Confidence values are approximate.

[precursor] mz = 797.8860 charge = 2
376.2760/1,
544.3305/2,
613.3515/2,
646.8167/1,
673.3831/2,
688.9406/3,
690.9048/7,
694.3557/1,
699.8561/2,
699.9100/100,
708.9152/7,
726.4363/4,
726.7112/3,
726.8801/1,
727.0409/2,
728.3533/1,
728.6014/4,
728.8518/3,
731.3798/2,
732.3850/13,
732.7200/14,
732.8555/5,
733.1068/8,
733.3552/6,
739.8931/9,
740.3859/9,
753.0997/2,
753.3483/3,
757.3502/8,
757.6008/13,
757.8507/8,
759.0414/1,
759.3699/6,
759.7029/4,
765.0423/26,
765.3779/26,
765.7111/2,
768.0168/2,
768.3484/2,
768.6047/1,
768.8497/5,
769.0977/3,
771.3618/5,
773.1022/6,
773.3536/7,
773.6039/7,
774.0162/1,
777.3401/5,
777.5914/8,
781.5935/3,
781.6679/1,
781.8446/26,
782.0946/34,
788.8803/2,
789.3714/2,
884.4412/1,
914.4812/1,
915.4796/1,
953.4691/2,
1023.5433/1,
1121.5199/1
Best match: [+229.1629]-NSIS[+79.9663]IGNGS[+79.9663]K[+229.1629]
Confidence: probable
Formula: C55[13C]8H111N15[15N]2O26P2 | Precursor mass error: +0.2 ppm | Share of listed intensity explained: 6% | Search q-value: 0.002 | From protein: Uncharacterized protein (PF3D7_0918700, Q8I2W6) | Taxon: Plasmodium falciparum | Stretches of unproven order: N1-I3, G6-S9
Assignments: 376.28 = y1; 544.33 = b3; 613.35 = b4-H3PO4; 673.38 = y5-H3PO4; 726.44 = b5-H3PO4; 753.35 = y5-H2O; 771.36 = y5; 788.88 = p-H2O++; 789.37 = p-NH3++; 884.44 = y6; 953.47 = y7-H3PO4; 1121.52 = b9-H3PO4

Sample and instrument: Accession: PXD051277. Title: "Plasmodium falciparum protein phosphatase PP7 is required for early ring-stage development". The sample was sourced from Plasmodium falciparum 3D7. Conditions of this sample: strain: 3D7 DiCre PP7-HA:loxP; material: schizonts (saponin-lysed parasite pellet); medium: RPMI 1640 with Albumax II in human erythrocytes; extract: SMOAC phosphopeptide enrichment, basic reversed-phase fractionation; tmt channels: vehicle (DMSO) vs rapamycin-induced PP7 disruption, 5 each; fraction: fraction 4. The protease here was trypsin. The peptide ions were fragmented by CID; the mass spectrometer was Orbitrap Eclipse.